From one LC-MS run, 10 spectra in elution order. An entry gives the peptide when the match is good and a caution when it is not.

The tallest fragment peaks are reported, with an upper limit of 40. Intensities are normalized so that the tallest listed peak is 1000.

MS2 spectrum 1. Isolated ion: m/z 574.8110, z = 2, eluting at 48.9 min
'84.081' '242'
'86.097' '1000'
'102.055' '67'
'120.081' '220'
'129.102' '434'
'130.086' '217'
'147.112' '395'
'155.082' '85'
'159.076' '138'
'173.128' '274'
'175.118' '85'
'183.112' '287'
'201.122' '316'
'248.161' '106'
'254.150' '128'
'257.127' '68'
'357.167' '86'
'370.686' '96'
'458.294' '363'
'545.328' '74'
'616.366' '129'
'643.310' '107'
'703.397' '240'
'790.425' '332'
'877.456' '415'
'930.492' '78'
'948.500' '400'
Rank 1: LSASSSASPITK, 0.99
From protein: Magnesium transporter ALR1 (ALR1, Q08269); Measured neutral mass: 1147.607 Da
Peak labels: 86.097 Imm-L/I | 129.102 y1-H2O | 877.456 y9 | 948.500 y10 | 147.112 y1 | 458.294 y4 | 790.425 y8 | 201.122 b2 | 183.112 b2-H2O | 173.128 a2 | 84.081 Imm-K-NH3 | 703.397 y7 | 130.086 y1-NH3 | 159.076 int SA | 616.366 y6 | 254.150 b3-H2O | 248.161 y2 | 930.492 y10-H2O | 545.328 y5

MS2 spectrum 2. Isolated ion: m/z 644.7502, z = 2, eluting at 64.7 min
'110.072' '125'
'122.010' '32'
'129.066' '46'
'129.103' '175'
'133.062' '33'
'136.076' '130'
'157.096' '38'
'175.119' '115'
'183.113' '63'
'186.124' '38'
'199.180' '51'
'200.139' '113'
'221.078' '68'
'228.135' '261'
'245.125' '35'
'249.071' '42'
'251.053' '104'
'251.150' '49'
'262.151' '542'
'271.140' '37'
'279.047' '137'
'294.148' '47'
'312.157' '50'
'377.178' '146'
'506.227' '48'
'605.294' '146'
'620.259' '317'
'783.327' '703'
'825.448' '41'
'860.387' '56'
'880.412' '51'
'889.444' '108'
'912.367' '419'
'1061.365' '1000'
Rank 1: AGVC(+45.99)EYNEDSR, 0.99
From protein: 26S proteasome regulatory subunit RPN13 (RPN13, O13563); Measured neutral mass: 1287.486 Da
Peak labels: 1061.365 y8 | 783.327 y6 | 262.151 y2 | 912.367 y7 | 620.259 y5 | 228.135 b3 | 129.103 int GV-CO | 377.178 y3 | 279.047 int C(+45.99)E | 136.076 Imm-Y | 175.119 y1 | 200.139 a3 | 251.053 int C(+45.99)E-CO | 221.078 int VC(+45.99)-CO | 506.227 y4 | 129.066 b2 | 249.071 int VC(+45.99) | 157.096 int GV | 245.125 y2-NH3

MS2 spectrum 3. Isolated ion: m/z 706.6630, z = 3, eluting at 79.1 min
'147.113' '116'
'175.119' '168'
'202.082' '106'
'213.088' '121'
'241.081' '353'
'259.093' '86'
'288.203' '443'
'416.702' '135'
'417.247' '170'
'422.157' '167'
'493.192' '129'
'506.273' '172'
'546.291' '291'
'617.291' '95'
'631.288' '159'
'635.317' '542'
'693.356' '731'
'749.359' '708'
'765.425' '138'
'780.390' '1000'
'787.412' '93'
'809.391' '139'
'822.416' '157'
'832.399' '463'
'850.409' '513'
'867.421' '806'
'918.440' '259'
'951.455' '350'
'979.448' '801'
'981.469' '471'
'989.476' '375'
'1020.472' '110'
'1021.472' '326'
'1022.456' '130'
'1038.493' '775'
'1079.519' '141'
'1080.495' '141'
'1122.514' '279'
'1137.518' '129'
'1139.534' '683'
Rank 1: RTFTENTETGNSSFEEIR, 0.99
From protein: Vacuolar transporter chaperone 3 complex subunit 3 (VTC3, Q02725); Measured neutral mass: 2116.967 Da
Peak labels: 780.390 y6 | 867.421 y7 | 979.448 b8 | 1038.493 y9 | 693.356 y5 | 749.359 b6 | 1139.534 y10 | 635.317 b5 | 850.409 b7 | 981.469 y8 | 832.399 b7-H2O | 288.203 y2 | 241.081 int EE-H2O | 951.455 a8 | 546.291 y4 | 1122.514 y10-NH3 | 506.273 b4 | 417.247 y3 | 175.119 y1 | 822.416 a7 | 1080.495 b9 | 416.702 b7-H2O++ | 493.192 int SFEE | 1137.518 b10 | 1020.472 y9-H2O | 202.082 int NS | 259.093 int EE

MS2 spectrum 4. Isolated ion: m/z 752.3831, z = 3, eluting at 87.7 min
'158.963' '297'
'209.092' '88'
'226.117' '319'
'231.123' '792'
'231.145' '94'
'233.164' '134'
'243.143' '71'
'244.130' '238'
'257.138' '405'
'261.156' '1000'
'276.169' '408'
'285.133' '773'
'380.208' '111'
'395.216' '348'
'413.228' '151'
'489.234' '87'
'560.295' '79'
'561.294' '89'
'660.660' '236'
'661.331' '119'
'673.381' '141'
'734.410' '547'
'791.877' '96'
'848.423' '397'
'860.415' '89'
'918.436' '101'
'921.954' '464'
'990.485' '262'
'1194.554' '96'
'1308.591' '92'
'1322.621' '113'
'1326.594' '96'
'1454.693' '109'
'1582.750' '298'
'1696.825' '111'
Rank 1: FKHFIQGGSFGNREEFINK, 0.90
Measured neutral mass: 2254.127 Da
Peak labels: 261.156 y2 | 285.133 int HF | 921.954 y16++ | 276.169 b2 | 257.138 int HF-CO | 848.423 y15++ | 395.216 b3-H2O | 1582.750 y14 | 990.485 y17++ | 244.130 y2-NH3 | 660.660 y17+++ | 413.228 b3 | 673.381 b5 | 1454.693 y13 | 791.877 y14++ | 560.295 b4 | 243.143 y2-H2O

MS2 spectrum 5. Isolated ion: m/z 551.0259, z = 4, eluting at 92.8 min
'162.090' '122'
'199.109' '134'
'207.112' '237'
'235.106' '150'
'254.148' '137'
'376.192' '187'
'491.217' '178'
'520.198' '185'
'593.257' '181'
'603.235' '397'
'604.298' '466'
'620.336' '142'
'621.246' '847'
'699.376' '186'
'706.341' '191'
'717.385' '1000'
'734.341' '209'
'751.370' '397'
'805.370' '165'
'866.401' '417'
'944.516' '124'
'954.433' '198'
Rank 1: RVDC(+45.99)TLATVDHNIPTESRK, 0.90
From protein: 3-isopropylmalate dehydratase (LEU1, P07264); Measured neutral mass: 2200.074 Da
Peak labels: 717.385 y6 | 621.246 b5 | 603.235 b5-H2O | 734.341 b6 | 706.341 a6 | 699.376 y6-H2O | 520.198 b4 | 593.257 a5 | 805.370 b7 | 620.336 y5 | 199.109 int PT | 944.516 y8

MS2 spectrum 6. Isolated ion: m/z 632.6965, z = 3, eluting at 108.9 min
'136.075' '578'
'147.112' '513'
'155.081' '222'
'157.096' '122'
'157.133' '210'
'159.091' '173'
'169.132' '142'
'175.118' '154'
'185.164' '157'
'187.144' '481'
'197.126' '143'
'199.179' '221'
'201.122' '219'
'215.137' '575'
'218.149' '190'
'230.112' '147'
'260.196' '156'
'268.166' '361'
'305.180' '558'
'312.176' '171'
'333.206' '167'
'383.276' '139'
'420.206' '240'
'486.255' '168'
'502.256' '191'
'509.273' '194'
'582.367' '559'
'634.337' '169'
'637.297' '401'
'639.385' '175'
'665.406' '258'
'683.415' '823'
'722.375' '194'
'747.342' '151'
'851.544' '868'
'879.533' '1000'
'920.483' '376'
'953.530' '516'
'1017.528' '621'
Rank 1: RILAQTPVPGLLATM(+15.99)GNK, 0.90
From protein: Clustered mitochondria protein 1 (CLU1, Q03690); Measured neutral mass: 1895.068 Da
Peak labels: 879.533 b8 | 851.544 a8 | 683.415 b6 | 1017.528 y10 | 582.367 b5 | 953.530 y10-CH4SO | 147.112 y1 | 637.297 y6 | 920.483 y9 | 268.166 int PGL | 665.406 b6-H2O | 509.273 y10++ | 502.256 y5-CH4SO | 333.206 b6-H2O++ | 383.276 b3

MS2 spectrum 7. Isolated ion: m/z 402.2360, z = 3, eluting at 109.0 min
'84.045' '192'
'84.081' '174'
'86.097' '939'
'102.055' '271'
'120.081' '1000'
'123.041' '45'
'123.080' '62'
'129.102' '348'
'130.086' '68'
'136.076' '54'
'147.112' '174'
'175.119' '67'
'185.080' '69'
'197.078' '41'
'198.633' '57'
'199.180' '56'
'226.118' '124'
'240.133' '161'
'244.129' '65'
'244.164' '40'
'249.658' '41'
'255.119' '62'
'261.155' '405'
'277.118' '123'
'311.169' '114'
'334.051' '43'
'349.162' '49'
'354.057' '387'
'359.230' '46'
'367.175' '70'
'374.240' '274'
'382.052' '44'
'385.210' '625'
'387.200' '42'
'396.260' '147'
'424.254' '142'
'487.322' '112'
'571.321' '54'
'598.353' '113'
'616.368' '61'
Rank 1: EKAIFEILNK, 0.99
From protein: V-type proton ATPase subunit a, vacuolar isoform (VPH1, P32563); Measured neutral mass: 1203.686 Da
Peak labels: 120.081 Imm-F | 86.097 Imm-L/I | 261.155 y2 | 129.102 y1-H2O | 374.240 y3 | 102.055 a1 | 84.045 Imm-E-H2O | 147.112 y1 | 84.081 Imm-K-NH3 | 240.133 b2-H2O | 424.254 b4-H2O | 277.118 int FE | 311.169 b3-H2O | 598.353 y5-H2O | 487.322 y4 | 130.086 y1-NH3 | 244.129 y2-NH3 | 616.368 y5 | 571.321 b5-H2O | 244.164 y4++

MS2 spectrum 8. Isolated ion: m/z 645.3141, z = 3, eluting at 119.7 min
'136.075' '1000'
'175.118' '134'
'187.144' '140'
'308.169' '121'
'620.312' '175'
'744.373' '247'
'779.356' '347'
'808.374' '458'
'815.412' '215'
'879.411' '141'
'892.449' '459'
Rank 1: GLHLNEDIYAGMNAM(+15.99)LR, 0.80 or GLHLNEDIYAGM(+15.99)NAMLR, 0.05
Same sequence; the site is what is uncertain.
From protein: 1,3-beta-glucan synthase component FKS1 (FKS1, P38631); Measured neutral mass: 1932.920 Da
Peak labels under the best match: 136.075 Imm-Y | 892.449 b8 | 808.374 y7 | 779.356 b7 | 744.373 y7-CH4SO | 815.412 y8-CH4SO | 620.312 y5 | 879.411 y8 | 175.118 y1 | 308.169 b3

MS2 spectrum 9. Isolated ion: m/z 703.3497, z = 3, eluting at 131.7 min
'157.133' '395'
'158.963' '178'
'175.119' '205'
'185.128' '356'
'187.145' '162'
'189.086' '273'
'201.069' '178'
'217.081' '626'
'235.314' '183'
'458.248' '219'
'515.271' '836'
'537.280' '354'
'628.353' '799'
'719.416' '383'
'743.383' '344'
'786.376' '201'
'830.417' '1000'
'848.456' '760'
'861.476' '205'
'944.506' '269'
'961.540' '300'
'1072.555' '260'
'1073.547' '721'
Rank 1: SEVDESKGGLYLSDIGPWR, 0.90
From protein: SEC14 cytosolic factor (SEC14, P24280); Measured neutral mass: 2107.027 Da
Peak labels: 830.417 y7 | 515.271 y4 | 628.353 y5 | 217.081 b2 | 743.383 y6 | 189.086 a2 | 458.248 y3 | 175.119 y1

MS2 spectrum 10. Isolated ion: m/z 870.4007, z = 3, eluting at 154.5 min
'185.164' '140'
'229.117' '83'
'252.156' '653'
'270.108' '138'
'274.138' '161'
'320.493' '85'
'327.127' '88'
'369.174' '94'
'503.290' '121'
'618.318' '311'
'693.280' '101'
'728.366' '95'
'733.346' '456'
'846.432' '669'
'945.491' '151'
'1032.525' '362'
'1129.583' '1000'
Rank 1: EDYDGLFISNGPGDPSVLDDLSQR, 0.90
From protein: Multifunctional protein URA2 (URA2, P07259); Measured neutral mass: 2608.180 Da
Peak labels: 1129.583 y10 | 846.432 y7 | 733.346 y6 | 1032.525 y9 | 618.318 y5 | 945.491 y8 | 270.108 int PGD | 503.290 y4 | 693.280 b6 | 728.366 y14++ | 327.127 int GPGD | 229.117 int LD

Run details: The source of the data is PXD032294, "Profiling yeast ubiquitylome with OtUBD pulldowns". The origin of the sample is Saccharomyces cerevisiae. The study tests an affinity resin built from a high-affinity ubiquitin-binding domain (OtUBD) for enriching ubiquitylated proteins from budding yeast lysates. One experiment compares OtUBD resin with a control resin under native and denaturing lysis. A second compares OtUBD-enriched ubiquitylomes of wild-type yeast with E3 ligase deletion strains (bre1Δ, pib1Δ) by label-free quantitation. Yeast grown in YPD to mid-log phase and lysed by cryogrinding with NEM. Lysate was native or urea-denatured, then pulled down with OtUBD or control resin and eluted with glycine pH 2.5. Proteins were MMTS-alkylated, trypsin-digested and analysed by LC-MS/MS on a Q Exactive. The sample: material: whole cell lysate, affinity pulldown eluate; medium: YPD; time: mid-exponential phase. The digesting enzyme was trypsin. Acquired on Q Exactive.